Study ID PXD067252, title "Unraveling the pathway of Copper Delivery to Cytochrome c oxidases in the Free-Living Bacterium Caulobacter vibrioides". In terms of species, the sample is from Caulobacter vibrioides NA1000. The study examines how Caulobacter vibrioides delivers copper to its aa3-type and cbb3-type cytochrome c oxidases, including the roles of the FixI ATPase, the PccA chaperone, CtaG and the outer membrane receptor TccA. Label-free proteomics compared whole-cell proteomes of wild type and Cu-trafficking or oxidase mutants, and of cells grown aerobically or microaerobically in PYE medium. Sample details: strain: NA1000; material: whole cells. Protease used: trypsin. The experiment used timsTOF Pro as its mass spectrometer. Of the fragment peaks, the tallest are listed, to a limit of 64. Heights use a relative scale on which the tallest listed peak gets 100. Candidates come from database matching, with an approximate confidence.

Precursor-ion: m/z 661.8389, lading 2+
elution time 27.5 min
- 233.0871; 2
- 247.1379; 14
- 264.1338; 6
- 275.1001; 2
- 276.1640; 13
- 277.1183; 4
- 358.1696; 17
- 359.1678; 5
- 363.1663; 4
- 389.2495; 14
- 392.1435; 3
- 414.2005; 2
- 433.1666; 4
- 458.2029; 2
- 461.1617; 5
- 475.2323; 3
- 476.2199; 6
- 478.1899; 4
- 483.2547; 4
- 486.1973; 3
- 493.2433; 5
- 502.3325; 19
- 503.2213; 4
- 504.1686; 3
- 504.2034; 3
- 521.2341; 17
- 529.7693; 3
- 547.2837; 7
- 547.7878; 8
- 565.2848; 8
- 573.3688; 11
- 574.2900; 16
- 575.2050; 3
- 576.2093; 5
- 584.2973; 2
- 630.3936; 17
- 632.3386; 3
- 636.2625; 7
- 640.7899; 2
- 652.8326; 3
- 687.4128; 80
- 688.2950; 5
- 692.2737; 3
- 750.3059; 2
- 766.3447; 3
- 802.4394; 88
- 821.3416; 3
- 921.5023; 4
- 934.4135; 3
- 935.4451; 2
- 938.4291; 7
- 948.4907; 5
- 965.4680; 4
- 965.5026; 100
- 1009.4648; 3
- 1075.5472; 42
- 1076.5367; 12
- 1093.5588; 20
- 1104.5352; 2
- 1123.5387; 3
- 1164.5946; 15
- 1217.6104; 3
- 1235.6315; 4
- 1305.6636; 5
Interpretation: SAAQYDGGALITR
Reliability: 0.99
Modified residues: none | Elemental formula: C56H91N17O20 | Theoretical neutral mass: 1321.6626 Da | Error: +0.5 ppm | Cleavages seen: 11 of 12 | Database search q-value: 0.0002 | Source protein: RNA polymerase sigma factor (CCNA_00685, A0A0H3C7K2) | Position in protein: 20-32 | Taxon: Caulobacter vibrioides | Precursor neutral mass: 1321.663 Da | Peptide ends: one end was not made by the enzyme | Residues the ladder does not order: T12-R13
Ion assignments:
- y2, 276.1640
- b4, 358.1696
- internal-AQY, 363.1663
- y3, 389.2495
- internal-AQYD, 478.1899
- y9++, 483.2547
- y4, 502.3325
- b5-H2O, 503.2213
- b5-NH3, 504.2034
- b5, 521.2341
- y10++, 547.2837
- y10++ isotope, 547.7878
- y5, 573.3688
- y11-NH3++, 574.2900
- y6, 630.3936
- b6, 636.2625
- precursor-H2O++, 652.8326
- y7, 687.4128
- b8, 750.3059
- y8, 802.4394
- b9, 821.3416
- b10, 934.4135
- y9, 965.5026
- y10-H2O, 1075.5472
- y10-NH3, 1076.5367
- y10, 1093.5588
- y11, 1164.5946
- y12-H2O, 1217.6104
- y12, 1235.6315